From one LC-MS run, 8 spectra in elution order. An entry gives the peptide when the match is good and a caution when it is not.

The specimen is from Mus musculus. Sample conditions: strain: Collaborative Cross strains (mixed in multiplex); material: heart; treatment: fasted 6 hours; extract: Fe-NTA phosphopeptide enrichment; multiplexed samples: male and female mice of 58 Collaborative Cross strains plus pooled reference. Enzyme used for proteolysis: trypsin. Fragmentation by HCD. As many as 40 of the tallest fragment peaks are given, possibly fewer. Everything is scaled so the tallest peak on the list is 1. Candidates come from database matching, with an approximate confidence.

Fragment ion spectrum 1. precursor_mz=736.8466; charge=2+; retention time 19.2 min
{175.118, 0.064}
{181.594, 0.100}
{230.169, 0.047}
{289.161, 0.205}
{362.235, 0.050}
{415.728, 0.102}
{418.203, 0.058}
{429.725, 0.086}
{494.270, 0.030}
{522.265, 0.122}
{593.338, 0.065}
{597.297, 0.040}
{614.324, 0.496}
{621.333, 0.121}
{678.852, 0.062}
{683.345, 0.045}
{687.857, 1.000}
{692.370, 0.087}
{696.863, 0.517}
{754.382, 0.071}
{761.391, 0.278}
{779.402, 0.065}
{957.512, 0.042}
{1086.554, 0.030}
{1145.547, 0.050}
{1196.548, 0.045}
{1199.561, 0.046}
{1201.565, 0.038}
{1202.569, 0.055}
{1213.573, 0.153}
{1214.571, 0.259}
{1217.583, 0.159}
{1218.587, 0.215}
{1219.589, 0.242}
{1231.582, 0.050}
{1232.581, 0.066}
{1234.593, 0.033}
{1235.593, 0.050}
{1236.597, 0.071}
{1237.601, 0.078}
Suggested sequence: [TMTpro]-GC[Carbamidomethyl]VAS[Phospho]PVEGGR
ID confidence: confident, 99%
Calculated mass: 1471.6815 Da | Error: -1.9 ppm | Backbone bonds with an ion: 8 of 10
Peak annotations: 175.118 y1+, 289.161 y3+, 362.235 b1+, 418.203 y4+, 494.270 a2+, 522.265 b2+, 593.338 a3+, 597.297 y6-NH3+, 614.324 y6+, 621.333 b3+, 683.345 y7-H3PO4+, 687.857 p-H3PO4++, 692.370 b4+, 754.382 y8-H3PO4+, 761.391 b5-H3PO4+, 957.512 b7-H3PO4+, 1086.554 b8-H3PO4+

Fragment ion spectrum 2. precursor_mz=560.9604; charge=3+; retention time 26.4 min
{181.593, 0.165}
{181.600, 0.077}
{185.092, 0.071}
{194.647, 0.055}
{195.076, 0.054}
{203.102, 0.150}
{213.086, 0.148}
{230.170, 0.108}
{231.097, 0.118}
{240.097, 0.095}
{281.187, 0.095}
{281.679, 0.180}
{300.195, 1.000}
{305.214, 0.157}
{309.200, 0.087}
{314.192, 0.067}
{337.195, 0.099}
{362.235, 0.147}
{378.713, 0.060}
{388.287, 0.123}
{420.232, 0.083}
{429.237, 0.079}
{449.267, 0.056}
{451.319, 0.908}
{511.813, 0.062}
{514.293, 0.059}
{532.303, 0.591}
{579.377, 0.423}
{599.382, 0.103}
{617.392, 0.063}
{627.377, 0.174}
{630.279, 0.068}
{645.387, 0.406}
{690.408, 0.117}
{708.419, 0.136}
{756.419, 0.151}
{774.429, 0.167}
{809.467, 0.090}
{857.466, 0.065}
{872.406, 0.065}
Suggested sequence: [TMTpro]-GST[Phospho]IETEQK[TMTpro]
ID confidence: probable, 95%
Calculated mass: 1679.8628 Da | Error: -2.1 ppm | Backbone bonds with an ion: 7 of 8
Peak annotations: 203.102 internal-ET-CO, 213.086 internal-ET-H2O, 231.097 internal-ET, 281.679 y2-NH3++, 305.214 tag ion, 362.235 b1+, 449.267 b2+, 451.319 y1+, 532.303 b3-H3PO4+, 579.377 y2+, 630.279 b3+, 645.387 b4-H3PO4+, 690.408 y3-H2O+, 708.419 y3+, 774.429 b5-H3PO4+, 809.467 y4+, 872.406 b5+

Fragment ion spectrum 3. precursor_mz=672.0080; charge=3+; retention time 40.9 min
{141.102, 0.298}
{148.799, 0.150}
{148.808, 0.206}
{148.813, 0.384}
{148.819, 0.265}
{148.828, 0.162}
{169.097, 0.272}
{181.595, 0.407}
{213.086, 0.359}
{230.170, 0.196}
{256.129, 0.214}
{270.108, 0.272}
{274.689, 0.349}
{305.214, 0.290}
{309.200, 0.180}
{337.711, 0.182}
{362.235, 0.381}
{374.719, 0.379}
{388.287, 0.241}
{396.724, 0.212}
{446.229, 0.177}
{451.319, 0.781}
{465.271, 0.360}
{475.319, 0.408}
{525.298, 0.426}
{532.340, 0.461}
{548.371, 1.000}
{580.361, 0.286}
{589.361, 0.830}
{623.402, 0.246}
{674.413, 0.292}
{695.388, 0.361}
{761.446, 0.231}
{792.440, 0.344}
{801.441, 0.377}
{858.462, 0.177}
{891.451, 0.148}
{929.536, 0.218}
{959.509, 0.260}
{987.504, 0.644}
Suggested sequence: [TMTpro]-GLGGPDGEPASGS[Phospho]PK[TMTpro]
ID confidence: confident, 98%
Calculated mass: 2013.0065 Da | Error: -2.2 ppm | Backbone bonds with an ion: 9 of 14
Peak annotations: 141.102 internal-PA-CO, 169.097 internal-PA, 213.086 internal-PD, 256.129 internal-PAS, 270.108 internal-GPD, 274.689 y2++, 305.214 tag ion, 309.200 y3-H3PO4++, 337.711 y4-H3PO4++, 362.235 b1+, 451.319 y1+, 465.271 y7-H3PO4++, 475.319 b2+, 532.340 b3+, 548.371 y2+, 589.361 b4+, 674.413 y4-H3PO4+, 761.446 y5-H3PO4+, 801.441 b6+, 858.462 b7+, 929.536 y7-H3PO4+, 959.509 a8+, 987.504 b8+

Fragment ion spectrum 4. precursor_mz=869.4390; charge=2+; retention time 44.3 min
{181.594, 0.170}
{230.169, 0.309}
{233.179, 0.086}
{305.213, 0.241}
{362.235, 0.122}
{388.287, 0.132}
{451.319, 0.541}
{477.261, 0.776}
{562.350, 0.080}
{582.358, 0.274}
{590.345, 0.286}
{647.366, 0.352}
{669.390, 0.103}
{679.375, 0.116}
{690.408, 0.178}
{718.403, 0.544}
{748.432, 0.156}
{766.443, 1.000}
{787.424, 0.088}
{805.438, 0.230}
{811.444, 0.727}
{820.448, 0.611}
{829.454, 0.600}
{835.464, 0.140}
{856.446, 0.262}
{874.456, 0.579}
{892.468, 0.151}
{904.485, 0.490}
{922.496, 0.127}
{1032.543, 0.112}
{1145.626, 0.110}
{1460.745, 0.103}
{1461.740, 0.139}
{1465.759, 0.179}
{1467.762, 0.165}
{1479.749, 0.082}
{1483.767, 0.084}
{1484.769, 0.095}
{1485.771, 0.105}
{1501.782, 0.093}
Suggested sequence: [TMTpro]-GDLGASS[Phospho]PSMK[TMTpro]
ID confidence: confident, 98%
Calculated mass: 1736.8665 Da | Error: -1.8 ppm | Backbone bonds with an ion: 10 of 10
Peak annotations: 305.213 tag ion, 362.235 b1+, 451.319 y1+, 477.261 b2+, 562.350 a3+, 582.358 y2+, 590.345 b3+, 647.366 b4+, 669.390 y3+, 690.408 a5+, 718.403 b5+, 748.432 y4-H2O+, 766.443 y4+, 787.424 b6-H2O+, 805.438 b6+, 820.448 p-H3PO4++, 835.464 y5-H3PO4+, 874.456 b7-H3PO4+, 922.496 y6-H3PO4+

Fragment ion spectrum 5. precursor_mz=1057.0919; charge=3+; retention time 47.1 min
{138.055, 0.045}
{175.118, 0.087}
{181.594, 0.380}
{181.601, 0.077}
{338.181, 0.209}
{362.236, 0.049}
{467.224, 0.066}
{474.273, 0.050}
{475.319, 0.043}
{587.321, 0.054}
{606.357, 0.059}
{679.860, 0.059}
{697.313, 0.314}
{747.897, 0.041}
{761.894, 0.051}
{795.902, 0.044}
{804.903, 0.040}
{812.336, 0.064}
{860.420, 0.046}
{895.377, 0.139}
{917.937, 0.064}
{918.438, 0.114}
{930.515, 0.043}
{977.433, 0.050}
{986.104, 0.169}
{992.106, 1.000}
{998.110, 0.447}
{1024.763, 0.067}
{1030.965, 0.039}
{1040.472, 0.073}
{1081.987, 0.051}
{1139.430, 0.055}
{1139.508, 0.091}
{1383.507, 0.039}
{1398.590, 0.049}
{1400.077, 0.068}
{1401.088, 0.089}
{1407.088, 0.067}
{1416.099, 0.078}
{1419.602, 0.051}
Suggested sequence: [TMTpro]-GLMAGGRPEGQYS[Phospho]EDEDT[Phospho]DTEEYR
ID confidence: confident, 99%
Calculated mass: 3168.2593 Da | Error: -1.7 ppm | Backbone bonds with an ion: 11 of 23
Peak annotations: 175.118 y1+, 338.181 y2+, 362.236 b1+, 467.224 y3+, 474.273 b7++, 475.319 b2+, 587.321 b9++, 606.357 b3+, 679.860 b11++, 697.313 y5+, 795.902 b13-H3PO4++, 812.336 y6+, 860.420 b14-H3PO4++, 895.377 y7-H3PO4+, 917.937 b15-H3PO4++, 918.438 b15-H3PO4++ 13C, 930.515 b7-NH3+, 1383.507 y11-H3PO4+

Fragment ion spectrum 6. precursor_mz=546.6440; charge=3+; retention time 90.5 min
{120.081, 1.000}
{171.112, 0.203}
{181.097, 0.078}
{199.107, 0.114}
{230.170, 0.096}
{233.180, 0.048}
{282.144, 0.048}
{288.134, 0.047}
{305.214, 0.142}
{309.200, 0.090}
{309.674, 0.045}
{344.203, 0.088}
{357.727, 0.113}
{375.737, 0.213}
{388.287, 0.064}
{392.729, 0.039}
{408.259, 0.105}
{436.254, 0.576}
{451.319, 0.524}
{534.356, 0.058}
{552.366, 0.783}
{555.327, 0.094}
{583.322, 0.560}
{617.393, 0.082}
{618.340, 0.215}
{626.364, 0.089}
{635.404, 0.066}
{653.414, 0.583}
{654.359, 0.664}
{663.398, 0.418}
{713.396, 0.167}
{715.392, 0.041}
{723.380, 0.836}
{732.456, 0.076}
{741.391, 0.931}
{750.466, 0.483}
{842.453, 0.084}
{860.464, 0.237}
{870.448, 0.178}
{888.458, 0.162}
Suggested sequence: [TMTpro]-MFASFPTTK[TMTpro]
ID confidence: confident, 99%
Calculated mass: 1636.9144 Da | Error: -2.6 ppm | Backbone bonds with an ion: 8 of 8
Peak annotations: 120.081 Imm-F, 171.112 internal-PT-CO, 181.097 internal-PT-H2O, 199.107 internal-PT, 305.214 tag ion, 375.737 y4++, 408.259 a1+, 436.254 b1+, 451.319 y1+, 534.356 y2-H2O+, 552.366 y2+, 555.327 a2+, 583.322 b2+, 626.364 a3+, 635.404 y3-H2O+, 653.414 y3+, 654.359 b3+, 713.396 a4+, 723.380 b4-H2O+, 732.456 y4-H2O+, 741.391 b4+, 750.466 y4+, 860.464 a5+, 870.448 b5-H2O+, 888.458 b5+

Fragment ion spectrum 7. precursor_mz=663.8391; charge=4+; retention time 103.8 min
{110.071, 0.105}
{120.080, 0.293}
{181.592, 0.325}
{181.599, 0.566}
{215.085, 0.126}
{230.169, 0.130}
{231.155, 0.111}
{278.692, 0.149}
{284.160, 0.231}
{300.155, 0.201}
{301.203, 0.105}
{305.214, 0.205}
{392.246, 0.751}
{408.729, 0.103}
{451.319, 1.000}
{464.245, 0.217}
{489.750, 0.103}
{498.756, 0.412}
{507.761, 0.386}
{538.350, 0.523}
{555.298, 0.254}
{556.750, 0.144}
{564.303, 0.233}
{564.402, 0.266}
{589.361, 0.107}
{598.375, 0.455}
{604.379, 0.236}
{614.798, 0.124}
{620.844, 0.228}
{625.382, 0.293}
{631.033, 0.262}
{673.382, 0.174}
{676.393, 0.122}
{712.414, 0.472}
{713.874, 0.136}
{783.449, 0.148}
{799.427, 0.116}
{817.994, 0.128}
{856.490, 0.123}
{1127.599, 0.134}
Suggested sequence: [TMTpro]-SPPSGS[Phospho]QSLLEGIMTASSSK[TMTpro]
ID confidence: likely, 80%
Could also be: [TMTpro]-SPPS[Phospho]GSQSLLEGIMTASSSK[TMTpro] [unlikely, 5%]
Too few site-determining ions to place the modification firmly.
Peak annotations (top candidate): 300.155 internal-LEG, 305.214 tag ion, 392.246 b1+, 451.319 y1+, 538.350 y2+, 625.382 y3+, 673.382 b4+, 712.414 y4+, 783.449 y5+, 799.427 b6-H3PO4+, 1127.599 b9-H3PO4+

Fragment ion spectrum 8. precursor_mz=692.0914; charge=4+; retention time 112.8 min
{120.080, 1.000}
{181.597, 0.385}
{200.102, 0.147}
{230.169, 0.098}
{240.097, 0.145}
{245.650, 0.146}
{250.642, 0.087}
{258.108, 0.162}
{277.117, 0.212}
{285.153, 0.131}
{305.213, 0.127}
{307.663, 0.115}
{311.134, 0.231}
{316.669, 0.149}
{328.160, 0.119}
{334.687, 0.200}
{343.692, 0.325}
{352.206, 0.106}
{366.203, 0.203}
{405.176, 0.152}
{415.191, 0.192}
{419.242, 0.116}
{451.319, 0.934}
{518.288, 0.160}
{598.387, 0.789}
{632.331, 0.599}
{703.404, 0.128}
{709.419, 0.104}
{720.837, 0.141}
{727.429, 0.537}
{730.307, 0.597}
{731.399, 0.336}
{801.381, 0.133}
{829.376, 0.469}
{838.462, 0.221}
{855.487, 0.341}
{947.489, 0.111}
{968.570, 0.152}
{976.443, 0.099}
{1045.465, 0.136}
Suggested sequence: [TMTpro]-GS[Phospho]SNVFSMFEQAQIQEFK[TMTpro]
ID confidence: likely, 65%
Could also be: [TMTpro]-GSS[Phospho]NVFSMFEQAQIQEFK[TMTpro] [unlikely, 35%]
Too few site-determining ions to place the modification firmly.
Peak annotations (top candidate): 120.080 Imm-F, 200.102 internal-QA, 240.097 internal-EQ-H2O, 258.108 internal-EQ, 277.117 internal-FE, 305.213 tag ion, 328.160 internal-QAQ, 405.176 internal-FEQ, 419.242 y4-H2O++, 451.319 y1+, 518.288 b3-H3PO4+, 598.387 y2+, 632.331 b4-H3PO4+, 709.419 y3-H2O+, 727.429 y3+, 730.307 b4+, 731.399 b5-H3PO4+, 801.381 a5+, 829.376 b5+, 838.462 y4-NH3+, 855.487 y4+, 968.570 y5+, 976.443 b6+, 1045.465 b7-H2O+